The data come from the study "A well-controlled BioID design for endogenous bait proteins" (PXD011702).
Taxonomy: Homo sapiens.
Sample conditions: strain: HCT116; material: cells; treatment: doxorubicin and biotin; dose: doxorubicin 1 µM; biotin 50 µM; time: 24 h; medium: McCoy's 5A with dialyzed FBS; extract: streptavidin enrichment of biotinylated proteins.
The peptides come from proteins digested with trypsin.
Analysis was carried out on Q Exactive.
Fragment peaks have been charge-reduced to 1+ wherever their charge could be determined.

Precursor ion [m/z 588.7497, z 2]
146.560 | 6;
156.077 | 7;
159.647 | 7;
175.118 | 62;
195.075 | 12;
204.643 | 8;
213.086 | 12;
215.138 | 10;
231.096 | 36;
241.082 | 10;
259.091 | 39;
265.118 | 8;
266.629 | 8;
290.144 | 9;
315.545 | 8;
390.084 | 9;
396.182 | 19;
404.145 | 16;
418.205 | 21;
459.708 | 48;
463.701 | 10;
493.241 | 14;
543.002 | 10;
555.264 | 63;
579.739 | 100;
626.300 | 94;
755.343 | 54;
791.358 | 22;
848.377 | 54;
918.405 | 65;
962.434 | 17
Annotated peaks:
y1	175.118
a2	231.096
b2-18	241.082
b2	259.091
y2	290.144
b3-18	404.145
y3	418.205
y7^2+	459.708
y4	555.264
precursor-18^2+	579.739
y5	626.300
y6	755.343
y7	918.405
Best candidate: EEYEAHQDR
Probability correct: 0.99
Modifications: none
Formula: C48H69N15O20
Mass error: +0.4 ppm
Backbone bonds with an ion: 7 of 8
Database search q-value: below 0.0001
Protein: E3 ubiquitin-protein ligase RING1 (RING1, Q06587)
Protein's organism: Homo sapiens
Measured neutral mass: 1175.485 Da
Residues whose order the peaks leave open: none